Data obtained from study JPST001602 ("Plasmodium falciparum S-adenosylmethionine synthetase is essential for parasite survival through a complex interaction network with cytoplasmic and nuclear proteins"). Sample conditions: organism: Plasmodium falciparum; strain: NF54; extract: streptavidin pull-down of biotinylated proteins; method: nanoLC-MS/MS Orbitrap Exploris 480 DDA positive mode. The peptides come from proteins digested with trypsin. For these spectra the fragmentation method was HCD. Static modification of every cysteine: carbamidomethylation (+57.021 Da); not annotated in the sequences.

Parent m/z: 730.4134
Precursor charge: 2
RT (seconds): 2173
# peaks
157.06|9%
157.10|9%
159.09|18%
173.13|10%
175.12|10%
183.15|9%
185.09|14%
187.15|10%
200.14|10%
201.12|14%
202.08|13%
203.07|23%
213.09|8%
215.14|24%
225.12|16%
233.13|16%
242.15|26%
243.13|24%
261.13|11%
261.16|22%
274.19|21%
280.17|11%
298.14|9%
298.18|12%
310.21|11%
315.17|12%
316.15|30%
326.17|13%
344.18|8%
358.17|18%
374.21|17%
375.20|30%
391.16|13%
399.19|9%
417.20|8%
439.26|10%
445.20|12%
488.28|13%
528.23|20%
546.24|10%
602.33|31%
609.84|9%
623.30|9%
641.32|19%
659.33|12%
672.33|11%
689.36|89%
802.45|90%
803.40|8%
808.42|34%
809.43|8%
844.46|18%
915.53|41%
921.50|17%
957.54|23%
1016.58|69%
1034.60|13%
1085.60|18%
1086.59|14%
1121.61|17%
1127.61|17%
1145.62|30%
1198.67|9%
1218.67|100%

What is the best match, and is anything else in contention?
LQPSLLYLEEVR, probability 0.99

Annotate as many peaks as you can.
y1	175.12
b2-NH3	225.12
b2	242.15
y2	274.19
int PSL-H2O	280.17
int PSL	298.18
y10²⁺	609.84
y6	808.42
y7	921.50
y8-H2O	1016.58
y8	1034.60
y9	1121.61
y10	1218.67
Probably mixed in: SDLETLLSNLNNK, charge 2, m/z 730.89; its peaks: b2 203.07, y2 261.16, b3 316.15, y3 375.20, b4 445.20, y4 488.28, b5 546.24, y5 602.33, b6 659.33, y6 689.36, y7 802.45, y8 915.53, y10 1145.62